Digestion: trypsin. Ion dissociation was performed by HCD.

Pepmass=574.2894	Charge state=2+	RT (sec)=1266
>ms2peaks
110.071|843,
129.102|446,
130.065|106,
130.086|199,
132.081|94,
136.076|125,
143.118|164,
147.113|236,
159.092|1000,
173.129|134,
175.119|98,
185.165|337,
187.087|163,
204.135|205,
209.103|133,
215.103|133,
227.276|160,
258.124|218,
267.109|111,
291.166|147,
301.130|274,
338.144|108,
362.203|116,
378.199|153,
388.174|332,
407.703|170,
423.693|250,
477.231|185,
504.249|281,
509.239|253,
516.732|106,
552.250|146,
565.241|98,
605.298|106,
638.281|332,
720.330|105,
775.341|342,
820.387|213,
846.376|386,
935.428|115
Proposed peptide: VDISQTPEMK - highly likely
Formula: C48H82N12O18S
Error: +4.5 ppm
Explained intensity: 18%
Backbone bonds with an ion: 5 of 9
Stretches of unproven order: V1-D2, S4-Q5, P7-M9
Peak labels: y1-H2O 129.10 | y1-NH3 130.09 | y1 147.11 | b2 215.10 | y4 504.25 | y5 605.30 | y7 820.39